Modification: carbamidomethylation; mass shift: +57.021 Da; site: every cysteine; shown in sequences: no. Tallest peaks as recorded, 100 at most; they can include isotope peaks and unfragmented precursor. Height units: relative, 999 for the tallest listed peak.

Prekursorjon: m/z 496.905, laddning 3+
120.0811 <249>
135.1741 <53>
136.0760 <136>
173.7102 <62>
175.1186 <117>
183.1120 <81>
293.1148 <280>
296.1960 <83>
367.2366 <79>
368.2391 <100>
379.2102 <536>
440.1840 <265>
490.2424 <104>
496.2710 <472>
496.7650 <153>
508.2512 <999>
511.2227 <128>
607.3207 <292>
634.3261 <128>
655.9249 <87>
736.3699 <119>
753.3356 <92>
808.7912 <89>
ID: YEFALEEVEGFR
Probability: 99%
PTMs: none
Calculated mass: 1487.6933 Da
Matched intensity: 71%
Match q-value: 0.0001
Measured neutral mass: 1487.693 Da
Order taken from the database: Y1-E2, L5-E6, G10-F11
Peak identities:
- y4, 508.2512
- y3, 379.2102
- y5, 607.3207
- b2, 293.1148
- b3, 440.1840
- F immonium, 120.0811
- Y immonium, 136.0760
- b4, 511.2227
- y6, 736.3699
- y1, 175.1186
- y4-H2O, 490.2424
- b6, 753.3356

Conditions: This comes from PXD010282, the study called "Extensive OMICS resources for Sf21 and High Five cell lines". The study's record names Spodoptera frugiperda and Trichoplusia ni. Recorded for this sample: strain: High Five; material: cells; extract: tryptic peptides, high pH reversed-phase prefractionated; method: MaxQuant Andromeda peak list, HCD FTMS. Cleaved with trypsin. Fragment m/z values are singly charged equivalents where a charge could be assigned, and as recorded otherwise.